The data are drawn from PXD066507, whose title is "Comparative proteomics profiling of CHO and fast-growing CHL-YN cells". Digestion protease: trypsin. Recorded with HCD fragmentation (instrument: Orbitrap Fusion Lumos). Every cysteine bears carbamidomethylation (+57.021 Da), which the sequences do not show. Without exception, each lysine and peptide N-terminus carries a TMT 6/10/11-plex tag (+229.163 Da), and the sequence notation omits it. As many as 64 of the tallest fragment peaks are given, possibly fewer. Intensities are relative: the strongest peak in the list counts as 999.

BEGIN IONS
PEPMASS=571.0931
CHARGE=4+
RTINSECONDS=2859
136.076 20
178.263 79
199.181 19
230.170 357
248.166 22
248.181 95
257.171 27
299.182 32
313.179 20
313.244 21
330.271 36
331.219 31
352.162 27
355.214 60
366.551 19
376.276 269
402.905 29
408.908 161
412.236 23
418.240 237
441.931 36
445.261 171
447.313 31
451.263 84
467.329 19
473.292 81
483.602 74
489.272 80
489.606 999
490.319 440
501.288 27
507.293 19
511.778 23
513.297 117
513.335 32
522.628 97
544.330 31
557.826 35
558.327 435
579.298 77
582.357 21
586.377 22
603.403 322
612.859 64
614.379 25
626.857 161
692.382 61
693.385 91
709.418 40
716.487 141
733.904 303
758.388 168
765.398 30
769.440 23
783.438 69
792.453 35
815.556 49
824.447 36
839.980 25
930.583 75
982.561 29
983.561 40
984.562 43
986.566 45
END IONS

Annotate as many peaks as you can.
376.276 y1 +K, 490.319 y2 +N, 603.403 y3 +I, 716.487 y4 +L, 815.556 y5 +V, 930.583 y6 +D, 331.219 b1 +T, 445.261 b2 +N, 758.388 b5 +PTD, 558.327 b6²⁺ +K, 626.857 b7²⁺ +H, 418.240 b7³⁺, 451.263 b8³⁺ +V, 733.904 b9²⁺ +D, 489.606 b9³⁺, 783.438 b10²⁺ +V, 522.628 b10³⁺, 839.980 b11²⁺ +L, 473.292 y2-NH3, 586.377 y3-NH3, 352.162 HVD internal, 709.418 DKHV internal, 230.170 intact tag

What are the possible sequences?
TNPTDKHVDVLINK
Match confidence: very strong

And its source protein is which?
Sterol carrier protein 2 (Scp2, G3GW11), residues 137 to 150.

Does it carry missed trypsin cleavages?
Uncut after K6; total 1.

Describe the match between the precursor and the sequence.
Computed m/z 571.0925, giving +1.0 ppm error.